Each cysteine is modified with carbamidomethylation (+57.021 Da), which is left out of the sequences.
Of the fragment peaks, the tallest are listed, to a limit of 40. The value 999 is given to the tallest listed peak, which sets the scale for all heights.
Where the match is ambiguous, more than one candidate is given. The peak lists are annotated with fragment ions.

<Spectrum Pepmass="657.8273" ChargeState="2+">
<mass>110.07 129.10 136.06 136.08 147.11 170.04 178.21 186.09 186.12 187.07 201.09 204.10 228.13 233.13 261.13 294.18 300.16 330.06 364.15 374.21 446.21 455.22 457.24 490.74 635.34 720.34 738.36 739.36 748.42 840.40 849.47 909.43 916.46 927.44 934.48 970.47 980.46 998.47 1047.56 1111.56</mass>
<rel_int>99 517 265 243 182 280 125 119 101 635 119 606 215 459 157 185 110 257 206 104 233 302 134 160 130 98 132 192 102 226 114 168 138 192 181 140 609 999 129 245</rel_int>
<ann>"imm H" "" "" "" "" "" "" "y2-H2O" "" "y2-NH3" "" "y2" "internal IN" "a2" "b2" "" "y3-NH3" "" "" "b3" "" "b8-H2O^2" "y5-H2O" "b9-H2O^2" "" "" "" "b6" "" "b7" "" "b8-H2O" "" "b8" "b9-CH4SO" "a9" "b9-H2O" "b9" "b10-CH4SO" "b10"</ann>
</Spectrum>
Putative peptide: M(ox)IINHNTSAINA, 0.99
Chemical formula: C54H91N17O19S; Monoisotopic mass: 1313.6398 Da; Precursor mass error: +0.2 ppm; Share of listed intensity explained: 64%; Backbone bonds with an ion: 7 of 11; Precursor neutral mass: 1313.640 Da

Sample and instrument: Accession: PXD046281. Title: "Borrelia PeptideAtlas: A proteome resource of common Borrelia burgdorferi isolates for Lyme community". Sample species: Borreliella burgdorferi. Sample details: run type: fraction series; strain: B31-5A4; extract: total proteome, high pH reversed-phase fractionation; fraction: fraction 2.